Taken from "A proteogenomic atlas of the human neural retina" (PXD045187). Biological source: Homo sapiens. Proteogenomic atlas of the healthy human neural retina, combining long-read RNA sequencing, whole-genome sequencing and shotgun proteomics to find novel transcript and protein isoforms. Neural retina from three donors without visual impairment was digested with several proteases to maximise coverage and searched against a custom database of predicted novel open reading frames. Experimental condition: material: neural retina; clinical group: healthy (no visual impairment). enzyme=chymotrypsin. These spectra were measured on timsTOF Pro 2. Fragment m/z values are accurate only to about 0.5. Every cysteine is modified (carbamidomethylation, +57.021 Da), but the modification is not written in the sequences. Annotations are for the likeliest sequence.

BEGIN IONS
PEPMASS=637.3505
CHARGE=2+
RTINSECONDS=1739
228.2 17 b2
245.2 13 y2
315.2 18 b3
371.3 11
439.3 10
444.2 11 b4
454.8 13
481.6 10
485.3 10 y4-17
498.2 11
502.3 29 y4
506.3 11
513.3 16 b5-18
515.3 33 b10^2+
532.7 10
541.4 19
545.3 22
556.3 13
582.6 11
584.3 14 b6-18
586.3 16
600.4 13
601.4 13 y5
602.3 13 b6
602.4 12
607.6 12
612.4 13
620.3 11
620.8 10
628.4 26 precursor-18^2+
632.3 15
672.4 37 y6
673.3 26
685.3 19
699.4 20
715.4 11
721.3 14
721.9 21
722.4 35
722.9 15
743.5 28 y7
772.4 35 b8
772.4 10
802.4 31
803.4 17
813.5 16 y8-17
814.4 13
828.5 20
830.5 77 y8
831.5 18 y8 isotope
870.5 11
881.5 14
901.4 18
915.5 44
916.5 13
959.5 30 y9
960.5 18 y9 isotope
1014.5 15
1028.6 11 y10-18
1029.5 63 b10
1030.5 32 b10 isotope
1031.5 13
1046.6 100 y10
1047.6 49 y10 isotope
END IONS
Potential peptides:
1. NLSESAAVKEIL, confident, 99%
PTMs: none; Chemical formula: C55H96N14O20; Precursor mass error: -4.8 ppm; Share of listed intensity explained: 54%; Protein: Parkinson disease protein 7 (PARK7, Q99497); Location: 81-92; Precursor neutral mass: 1272.686 Da; Specificity: one end was not made by the enzyme; Order not fixed by the main ion series: N1-L2, K9-E10